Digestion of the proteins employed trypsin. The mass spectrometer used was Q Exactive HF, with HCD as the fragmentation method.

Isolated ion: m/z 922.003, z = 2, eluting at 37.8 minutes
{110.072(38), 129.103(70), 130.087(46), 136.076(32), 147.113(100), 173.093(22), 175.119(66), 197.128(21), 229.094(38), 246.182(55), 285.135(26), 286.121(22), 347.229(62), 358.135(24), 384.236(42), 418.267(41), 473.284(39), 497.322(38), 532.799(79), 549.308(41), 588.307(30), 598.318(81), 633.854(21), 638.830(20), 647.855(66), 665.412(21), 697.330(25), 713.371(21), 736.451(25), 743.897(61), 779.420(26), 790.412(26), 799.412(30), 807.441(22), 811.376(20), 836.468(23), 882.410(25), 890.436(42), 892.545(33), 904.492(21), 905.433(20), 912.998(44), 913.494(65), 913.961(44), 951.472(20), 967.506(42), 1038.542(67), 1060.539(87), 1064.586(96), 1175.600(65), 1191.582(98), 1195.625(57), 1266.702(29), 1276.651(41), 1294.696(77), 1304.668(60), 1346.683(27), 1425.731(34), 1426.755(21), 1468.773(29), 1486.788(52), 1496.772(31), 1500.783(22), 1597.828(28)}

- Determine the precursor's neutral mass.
  Using (m/z − 1.00728) × 2, the mass is 1841.991 Da.

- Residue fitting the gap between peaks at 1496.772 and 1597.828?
  A gap of 101.056 fits threonine (T), residue mass 101.048.

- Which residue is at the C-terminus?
  It is lysine (K).

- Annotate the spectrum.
  147.113 y1+, 246.182 y2+, 347.229 y3+, 418.267 y4+, 549.308 y5+, 779.420 y7+, 951.472 y9+, 1346.683 y14+, 384.236 b3+, 497.322 b4+, 665.412 b6+, 736.451 b7+, 892.545 b9+, 1064.586 b11+, 532.799 b11++, 1195.625 b12+, 598.318 b12++, 1294.696 b13+, 647.855 b13++, 1425.731 b14+, 713.371 b14++, 1496.772 b15+, 1597.828 b16+, 799.412 b16++, 129.103 y1-H2O+, 130.087 y1-NH3+, 790.412 b16-H2O++, 1266.702 a13+, 1468.773 a15+, 912.998 p-H2O++, 913.494 p-NH3++, 173.093 int(AT)

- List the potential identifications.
  LNRLPAAGVGDMVMATVK [very high]

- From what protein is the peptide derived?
  Large ribosomal subunit protein uL14 (RPL23, P62829), residues 49 to 66.